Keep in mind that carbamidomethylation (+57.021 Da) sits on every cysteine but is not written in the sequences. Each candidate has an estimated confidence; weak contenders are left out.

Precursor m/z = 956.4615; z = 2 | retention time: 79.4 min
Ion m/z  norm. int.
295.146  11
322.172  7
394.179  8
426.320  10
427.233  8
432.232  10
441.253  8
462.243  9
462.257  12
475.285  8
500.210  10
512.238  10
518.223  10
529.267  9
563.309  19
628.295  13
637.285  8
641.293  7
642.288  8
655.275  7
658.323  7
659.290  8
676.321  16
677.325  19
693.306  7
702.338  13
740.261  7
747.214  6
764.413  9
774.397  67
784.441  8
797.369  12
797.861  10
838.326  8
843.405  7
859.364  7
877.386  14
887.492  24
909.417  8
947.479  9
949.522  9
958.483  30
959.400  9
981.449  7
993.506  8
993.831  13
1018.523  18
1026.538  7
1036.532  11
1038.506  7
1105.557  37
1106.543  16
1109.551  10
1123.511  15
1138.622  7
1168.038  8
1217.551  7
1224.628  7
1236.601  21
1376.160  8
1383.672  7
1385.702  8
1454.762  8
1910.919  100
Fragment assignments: 462.257 y4+, 563.309 y5+ +T, 774.397 y7+ +PN, 887.492 y8+ +L, 1018.523 y9+ +M, 1105.557 y10+ +S, 1236.601 y11+ +M, 1383.672 y12+ +F, 529.267 b5+, 676.321 b6+ +F, 512.238 b5-NH3+, 658.323 b6-H2O+, 877.386 b8-NH3+, 1217.551 b11-H2O+, 628.295 int. PNTSDI
Call: TALENFMSMLPNTSDIK
Estimated confidence: secure
Runners-up: none
PTMs: none; Formula: C82H134N20O28S2; Monoisotopic mass: 1910.9118 Da; Precursor error: -1.7 ppm; Intensity explained: 33%; Bond coverage: 8 of 16; Species: Flavobacterium johnsoniae; Measured neutral mass: 1910.908 Da; Order not fixed by the main ion series: T1-N5, P11-N12, S14-K17

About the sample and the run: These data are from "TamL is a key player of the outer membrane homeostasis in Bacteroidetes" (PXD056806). The origin of the sample is Flavobacterium johnsoniae. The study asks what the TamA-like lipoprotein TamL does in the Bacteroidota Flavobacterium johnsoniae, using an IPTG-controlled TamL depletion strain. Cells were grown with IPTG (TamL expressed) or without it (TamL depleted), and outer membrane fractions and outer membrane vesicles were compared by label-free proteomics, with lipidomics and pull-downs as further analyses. Cleaved with trypsin. The mass spectrometer was timsTOF Pro.